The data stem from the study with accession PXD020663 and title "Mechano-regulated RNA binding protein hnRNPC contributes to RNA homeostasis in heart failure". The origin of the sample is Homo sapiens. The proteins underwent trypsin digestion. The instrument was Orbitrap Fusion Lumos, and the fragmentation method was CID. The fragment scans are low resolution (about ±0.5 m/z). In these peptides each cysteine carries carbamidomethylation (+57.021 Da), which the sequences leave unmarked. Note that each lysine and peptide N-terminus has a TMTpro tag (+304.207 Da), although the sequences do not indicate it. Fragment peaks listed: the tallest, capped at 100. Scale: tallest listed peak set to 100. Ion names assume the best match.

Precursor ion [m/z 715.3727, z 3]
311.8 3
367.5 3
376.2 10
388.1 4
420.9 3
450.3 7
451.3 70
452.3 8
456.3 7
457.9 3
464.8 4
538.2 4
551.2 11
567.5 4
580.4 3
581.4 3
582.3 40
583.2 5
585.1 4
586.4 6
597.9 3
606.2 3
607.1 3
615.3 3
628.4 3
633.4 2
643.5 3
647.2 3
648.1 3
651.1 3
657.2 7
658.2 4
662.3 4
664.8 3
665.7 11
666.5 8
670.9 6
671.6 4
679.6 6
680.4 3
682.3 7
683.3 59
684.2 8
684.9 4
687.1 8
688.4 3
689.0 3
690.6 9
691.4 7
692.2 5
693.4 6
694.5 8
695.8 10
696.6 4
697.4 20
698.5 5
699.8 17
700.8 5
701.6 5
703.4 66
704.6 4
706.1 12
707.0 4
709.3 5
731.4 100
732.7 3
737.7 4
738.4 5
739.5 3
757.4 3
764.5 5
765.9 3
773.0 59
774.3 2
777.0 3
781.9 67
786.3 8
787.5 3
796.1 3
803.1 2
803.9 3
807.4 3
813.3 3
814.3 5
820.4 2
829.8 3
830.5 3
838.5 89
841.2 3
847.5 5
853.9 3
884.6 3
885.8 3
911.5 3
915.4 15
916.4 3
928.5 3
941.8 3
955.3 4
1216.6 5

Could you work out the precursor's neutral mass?
2143.096 Da, obtained as 3 × (m/z − 1.00728).

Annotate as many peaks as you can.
[(451.3, "y1"), (582.3, "y2"), (683.3, "y3"), (615.3, "y7^2"), (376.2, "b1"), (586.4, "b3"), (915.4, "b6"), (551.2, "b7^2"), (1216.6, "b8"), (665.7, "b9^2"), (731.4, "b10^2"), (781.9, "b11^2"), (773.0, "b11-H2O^2"), (838.5, "b12-H2O^2"), (452.3, "y1 M+1"), (583.2, "y2 M+1"), (684.2, "y3 M+1"), (916.4, "b6 M+1")]

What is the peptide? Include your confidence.
APLAEEWDNMTMK
Estimated confidence: near certain

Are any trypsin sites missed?
No.

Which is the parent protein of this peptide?
Amine oxidase [flavin-containing] B (MAOB, P27338), residues 137 to 149.

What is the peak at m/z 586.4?
m/z 586.4 is assigned as b3, that is, the first 3 residues (APL), charge 1+.